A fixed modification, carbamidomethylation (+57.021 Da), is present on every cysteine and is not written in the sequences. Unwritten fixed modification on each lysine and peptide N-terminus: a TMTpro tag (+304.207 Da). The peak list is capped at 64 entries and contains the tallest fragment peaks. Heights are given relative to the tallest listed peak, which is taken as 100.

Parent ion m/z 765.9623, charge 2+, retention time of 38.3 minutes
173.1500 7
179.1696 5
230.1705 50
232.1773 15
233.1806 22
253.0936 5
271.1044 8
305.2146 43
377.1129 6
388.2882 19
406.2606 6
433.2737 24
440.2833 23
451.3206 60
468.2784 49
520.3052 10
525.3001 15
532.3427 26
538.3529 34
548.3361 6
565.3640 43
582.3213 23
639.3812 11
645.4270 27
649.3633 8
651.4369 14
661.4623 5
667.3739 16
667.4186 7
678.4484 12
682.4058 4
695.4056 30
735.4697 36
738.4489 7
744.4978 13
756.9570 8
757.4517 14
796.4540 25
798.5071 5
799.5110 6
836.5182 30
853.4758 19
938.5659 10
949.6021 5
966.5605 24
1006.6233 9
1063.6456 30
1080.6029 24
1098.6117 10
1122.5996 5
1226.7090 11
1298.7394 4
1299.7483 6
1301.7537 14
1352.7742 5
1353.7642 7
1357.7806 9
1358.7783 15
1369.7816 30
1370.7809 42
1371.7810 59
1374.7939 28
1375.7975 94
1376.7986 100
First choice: YGGLTGLNK (almost certain)
Modifications: only the fixed ones
Formula: C57[13C]14H117N13[15N]4O19
Calculated mass: 1529.9063 Da
Share of listed intensity explained: 40%
Bond coverage: 8 of 8
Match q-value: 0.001
Measured neutral mass: 1529.910 Da
Order taken from the database: none
Explained peaks: 305.2146 -> tag ion, 440.2833 -> a1, 451.3206 -> y1, 468.2784 -> b1, 525.3001 -> b2, 548.3361 -> y2-NH3, 565.3640 -> y2, 582.3213 -> b3, 678.4484 -> y3, 695.4056 -> b4, 735.4697 -> y4, 756.9570 -> parent-H2O 2+, 757.4517 -> parent-NH3 2+, 796.4540 -> b5, 836.5182 -> y5, 853.4758 -> b6, 938.5659 -> a7, 949.6021 -> y6, 966.5605 -> b7, 1006.6233 -> y7, 1063.6456 -> y8, 1080.6029 -> b8

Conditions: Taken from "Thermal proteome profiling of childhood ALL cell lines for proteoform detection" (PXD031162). The sample was sourced from Homo sapiens. Conditions of this sample: material: cells; health: childhood B cell precursor acute lymphoblastic leukemia; extract: soluble protein after heat treatment; fraction: 57. Proteolysis: trypsin. Measured on Q Exactive HF (HCD).